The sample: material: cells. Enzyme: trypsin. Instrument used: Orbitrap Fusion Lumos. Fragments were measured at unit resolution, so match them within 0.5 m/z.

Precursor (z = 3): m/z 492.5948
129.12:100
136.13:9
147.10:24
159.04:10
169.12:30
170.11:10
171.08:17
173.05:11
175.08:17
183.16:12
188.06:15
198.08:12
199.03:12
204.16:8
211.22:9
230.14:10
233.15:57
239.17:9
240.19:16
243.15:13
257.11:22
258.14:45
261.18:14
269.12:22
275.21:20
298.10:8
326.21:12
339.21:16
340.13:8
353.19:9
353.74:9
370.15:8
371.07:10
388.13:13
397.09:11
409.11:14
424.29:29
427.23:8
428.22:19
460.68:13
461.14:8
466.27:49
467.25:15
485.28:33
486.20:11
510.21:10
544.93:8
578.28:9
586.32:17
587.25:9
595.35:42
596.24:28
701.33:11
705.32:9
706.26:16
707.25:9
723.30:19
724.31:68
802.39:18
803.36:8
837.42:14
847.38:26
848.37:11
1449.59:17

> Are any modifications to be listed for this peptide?
No, none to report.

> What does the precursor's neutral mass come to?
It comes to 1474.763 Da, via (m/z − 1.00728) × 3.

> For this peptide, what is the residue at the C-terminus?
Lysine (K)

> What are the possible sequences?
QSATGTKTDTPIQK (0.99)

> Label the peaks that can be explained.
129.12: y1-H2O, 466.27: y8++, 258.14: y2-NH3, 595.35: y11++, 485.28: y4, 147.10: y1, 269.12: b3-H2O, 257.11: y2-H2O, 275.21: y2, 428.22: b5-NH3, 802.39: y7, 586.32: y5, 188.06: a2, 243.15: y4++, 198.08: b2-H2O, 486.20: y4 13C, 701.33: y6, 544.93: y10++ or b11++, 427.23: b5-H2O, 803.36: y7 13C